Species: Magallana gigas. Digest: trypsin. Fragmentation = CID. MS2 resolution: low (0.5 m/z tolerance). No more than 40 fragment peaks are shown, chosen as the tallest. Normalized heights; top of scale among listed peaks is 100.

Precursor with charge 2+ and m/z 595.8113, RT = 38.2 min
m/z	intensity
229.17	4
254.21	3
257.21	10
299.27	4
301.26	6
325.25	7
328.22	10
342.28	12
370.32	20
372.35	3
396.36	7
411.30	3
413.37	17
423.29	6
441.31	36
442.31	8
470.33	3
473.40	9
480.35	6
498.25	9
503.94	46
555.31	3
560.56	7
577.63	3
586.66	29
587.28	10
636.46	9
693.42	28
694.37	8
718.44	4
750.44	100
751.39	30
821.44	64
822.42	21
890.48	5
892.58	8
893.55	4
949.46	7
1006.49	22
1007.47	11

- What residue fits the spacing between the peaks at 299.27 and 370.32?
  The peaks are 71.05 apart, matching alanine (A) with residue mass 71.04.

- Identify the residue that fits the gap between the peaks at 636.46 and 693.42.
  Gap: 56.96 | Match: glycine (G) | Residue mass: 57.02

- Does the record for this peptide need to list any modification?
  No.

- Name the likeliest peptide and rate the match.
  ALGGAAGGYTAGPK (near certain, 99%)

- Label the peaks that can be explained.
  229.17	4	unassigned
254.21	3	unassigned
257.21	10	unassigned
299.27	4	b_4
301.26	6	y_3
325.25	7	unassigned
328.22	10	unassigned
342.28	12	a_5
370.32	20	b_5
372.35	3	y_4
396.36	7	unassigned
411.30	3	y_9^2
413.37	17	a_6
423.29	6	b_6-18
441.31	36	b_6
442.31	8	b_6 iso1
470.33	3	a_7
473.40	9	y_5
480.35	6	b_7-18
498.25	9	b_7
503.94	46	y_12^2
555.31	3	b_8
560.56	7	y_13^2
577.63	3	unassigned
586.66	29	parent-18^2
587.28	10	unassigned
636.46	9	y_6
693.42	28	y_7
694.37	8	y_7 iso1
718.44	4	b_9
750.44	100	y_8
751.39	30	y_8 iso1
821.44	64	y_9
822.42	21	y_9 iso1
890.48	5	b_11
892.58	8	y_10
893.55	4	y_10 iso1
949.46	7	y_11
1006.49	22	y_12
1007.47	11	y_12 iso1

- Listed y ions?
  y3, y4, y5, y6, y7, y8, y9, y10, y11, y12 and y13.